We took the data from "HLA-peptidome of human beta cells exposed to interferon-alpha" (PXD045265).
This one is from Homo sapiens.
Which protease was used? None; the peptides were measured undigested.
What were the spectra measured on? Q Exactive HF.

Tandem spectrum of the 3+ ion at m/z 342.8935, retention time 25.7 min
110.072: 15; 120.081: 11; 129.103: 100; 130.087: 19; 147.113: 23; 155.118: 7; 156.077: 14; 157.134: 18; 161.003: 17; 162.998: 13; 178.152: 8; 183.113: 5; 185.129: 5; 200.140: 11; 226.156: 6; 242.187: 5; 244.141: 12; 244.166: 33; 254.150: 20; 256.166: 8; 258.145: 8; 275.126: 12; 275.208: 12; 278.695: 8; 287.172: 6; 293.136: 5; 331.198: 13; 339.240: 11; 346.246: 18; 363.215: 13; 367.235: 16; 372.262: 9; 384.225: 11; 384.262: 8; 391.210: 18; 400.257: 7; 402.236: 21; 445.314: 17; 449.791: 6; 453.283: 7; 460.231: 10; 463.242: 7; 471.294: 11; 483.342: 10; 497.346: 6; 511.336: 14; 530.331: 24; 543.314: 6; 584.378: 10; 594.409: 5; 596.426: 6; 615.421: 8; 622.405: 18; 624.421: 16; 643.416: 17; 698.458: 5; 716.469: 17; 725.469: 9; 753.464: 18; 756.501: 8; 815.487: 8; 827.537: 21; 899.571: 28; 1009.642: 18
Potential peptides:
  KAALLKASPK (prob. 0.99)
Modified residues: none | Formula: C47H87N13O12 | Explained intensity: 44% | Bond coverage: 9 of 9 | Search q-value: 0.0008 | Taxon: Homo sapiens | Measured neutral mass: 1025.659 Da | Order not shown by the fragments: none
Annotated peaks:
129.103  y1-H2O
130.087  y1-NH3
147.113  y1
183.113  b2-NH3
200.140  b2
226.156  y2-H2O
244.166  y2
254.150  b3-NH3
256.166  internal AAL
287.172  internal KAS
331.198  y3
367.235  b4-NH3
384.225  y4-H2O
384.262  b4
400.257  internal LKAS
402.236  y4
449.791  y9++
497.346  b5
530.331  y5
643.416  y6
756.501  y7
827.537  y8